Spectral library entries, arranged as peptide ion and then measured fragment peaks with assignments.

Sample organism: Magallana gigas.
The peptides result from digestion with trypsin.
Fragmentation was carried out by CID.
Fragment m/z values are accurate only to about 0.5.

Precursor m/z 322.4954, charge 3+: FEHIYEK
102.9 1
120.0 16 immonium F
129.1 2 y1-H2O
130.1 2
136.1 2
140.1 1
147.1 3 y1
157.1 4
158.1 4
171.1 4
175.1 9
190.1 6
199.1 2
201.2 2
207.7 4
226.2 5
227.2 2
229.2 2
244.2 100
245.2 14
246.2 1
249.1 4 a2
250.2 1
258.2 3
262.2 2
263.3 5
267.4 2
276.7 16 y4++
277.3 4 b2
287.2 4
288.2 2
303.4 2
304.4 10
305.3 29
306.3 2
310.8 12
312.9 4
313.9 3
316.7 3
331.7 2
345.4 10 y5++
351.3 1
362.1 2
371.4 1
396.3 5 b3-H2O
397.0 1
399.3 81
400.7 53
401.4 16
410.0 31 y6++
411.0 1
414.3 12 b3
415.3 3 b3 M+1
416.4 5
419.4 7
439.3 12 y3
440.3 2 y3 M+1
444.4 12
472.3 4
473.4 2
527.4 1
529.5 2
552.4 3 y4
690.4 2
Estimated probability: 0.98

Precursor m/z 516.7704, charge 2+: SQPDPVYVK
164.2 1
181.1 3
198.2 1 b2-H2O
199.1 2 b2-NH3
216.1 21 b2
409.3 5 y3
451.6 1
498.2 1
499.4 2
507.1 41
508.2 9
605.5 2 y5
773.6 1
817.5 100 y7
818.4 2 y7 M+1
Estimated probability: 0.99

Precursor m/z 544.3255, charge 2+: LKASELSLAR
197.2 3
228.2 2
242.2 11 b2
284.3 2
313.3 3 b3
359.3 3 y3
369.4 4
376.3 3
424.5 2
442.4 2
446.4 10 y4
447.7 11
450.7 3
451.5 2
457.7 5
463.6 11
464.3 2
477.7 2
479.1 3
486.5 3
488.0 21 y9++
491.1 22
492.3 9
493.0 3
511.4 3 b5-H2O
512.8 2
519.2 3
522.4 11
523.3 3
525.5 5
526.7 12
527.6 5
529.5 6 b5
530.4 3
531.6 4
532.5 5
534.7 18
535.6 30 precursor-H2O++
555.7 8
559.4 13 y5
560.5 3 y5 M+1
604.3 2
613.2 15
614.2 3
642.5 5 b6
653.7 2
674.5 2
676.6 2
685.6 2
688.4 8 y6
689.5 2 y6 M+1
694.8 6
695.6 2
702.9 2
717.7 2
746.3 3
757.4 2 y7-H2O
775.5 25 y7
776.6 6 y7 M+1
828.5 3 y8-H2O
842.4 2
846.6 100 y8
847.6 27 y8 M+1
913.5 2
Estimated probability: 0.99

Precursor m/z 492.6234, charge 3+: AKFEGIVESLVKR
200.1 4 b2
233.2 1
301.8 4 y5++
303.3 1
329.5 2
334.2 1
347.3 2 b3
357.4 1
402.4 4 y3
415.8 3 y7++
419.3 1
449.1 1
450.0 1
458.1 7
463.5 1
469.2 7
471.7 4
472.6 1
476.2 22 b4
481.2 4
483.3 5
484.6 2
500.8 2 y9++
501.5 1
512.3 1
515.5 2 y4
516.6 2
520.0 2
545.3 2
549.9 1
553.2 2
556.7 3
563.1 1
565.6 13 y10++
569.1 12
570.6 1
602.5 5 y5
603.5 1 y5 M+1
606.7 2
610.3 2
617.4 1
623.6 3
630.1 3
639.1 100 y11++
640.0 3
641.5 1
646.5 2 b6
703.1 2
731.6 3 y6
732.6 1 y6 M+1
830.6 3 y7
874.5 1
1000.7 1 y9
Estimated probability: 0.99

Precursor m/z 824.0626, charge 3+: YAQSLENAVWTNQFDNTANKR
373.4 8
474.4 20
475.4 6
545.4 26
546.4 11
563.3 6 b5
604.5 5 y10++
616.5 27
617.4 7
643.3 4
655.0 12 y11++
687.5 21
688.5 5
692.5 5 b6
701.4 8
702.0 5
734.4 11
739.6 5
740.4 59
746.4 33 y19+++
747.9 23 y12++
748.6 16
756.2 12
758.6 18
759.6 6
764.0 4
773.4 7
797.6 31 y13++
806.5 13 b7
812.5 15
813.2 6
814.9 41
815.6 17
873.5 31
874.6 15
888.3 7
889.9 28 y15++
890.6 23
942.3 6
945.8 14
954.5 74 y16++
955.1 74
959.5 5 b9-NH3
986.6 7
1011.4 41 y17++
1012.3 8
1013.3 6
1030.4 6
1031.4 4
1045.8 9
1054.8 100 y18++
1055.8 11
1100.7 9
1101.6 17
1110.1 10
1110.8 10
1118.9 26 y19++
1154.4 10 y20++
1155.5 4
1172.4 7
1215.7 6
1330.7 5
1401.7 10
1402.7 6
Estimated probability: 0.99